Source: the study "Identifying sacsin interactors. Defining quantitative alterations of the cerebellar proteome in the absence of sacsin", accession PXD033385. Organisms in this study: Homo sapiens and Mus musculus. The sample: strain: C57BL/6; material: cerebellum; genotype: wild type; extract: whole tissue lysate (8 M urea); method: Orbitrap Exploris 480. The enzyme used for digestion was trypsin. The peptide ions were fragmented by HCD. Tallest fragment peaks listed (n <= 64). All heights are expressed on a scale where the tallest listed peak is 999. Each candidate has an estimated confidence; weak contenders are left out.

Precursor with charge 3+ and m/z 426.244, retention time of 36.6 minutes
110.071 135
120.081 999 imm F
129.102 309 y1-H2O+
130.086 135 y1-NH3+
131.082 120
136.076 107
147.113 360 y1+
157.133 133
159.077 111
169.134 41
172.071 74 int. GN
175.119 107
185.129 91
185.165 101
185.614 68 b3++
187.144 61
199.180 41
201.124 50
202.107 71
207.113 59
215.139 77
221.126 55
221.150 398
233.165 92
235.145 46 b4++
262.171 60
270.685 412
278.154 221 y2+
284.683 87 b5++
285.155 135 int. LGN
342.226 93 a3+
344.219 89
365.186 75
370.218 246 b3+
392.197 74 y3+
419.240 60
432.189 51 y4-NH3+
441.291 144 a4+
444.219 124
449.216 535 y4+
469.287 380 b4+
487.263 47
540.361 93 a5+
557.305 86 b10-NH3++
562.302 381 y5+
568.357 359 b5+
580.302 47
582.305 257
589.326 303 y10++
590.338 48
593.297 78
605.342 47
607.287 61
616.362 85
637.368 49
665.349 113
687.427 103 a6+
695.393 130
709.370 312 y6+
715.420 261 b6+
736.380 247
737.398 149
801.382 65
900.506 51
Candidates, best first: {"VNRVVFLGNMK": "99%"}
Modifications: none | Chemical formula: C57H97N17O14S | Monoisotopic mass: 1275.7122 Da | Share of listed intensity explained: 59% | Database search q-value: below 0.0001 | Neutral mass: 1275.710 Da | Residues whose order the peaks leave open: N2-R3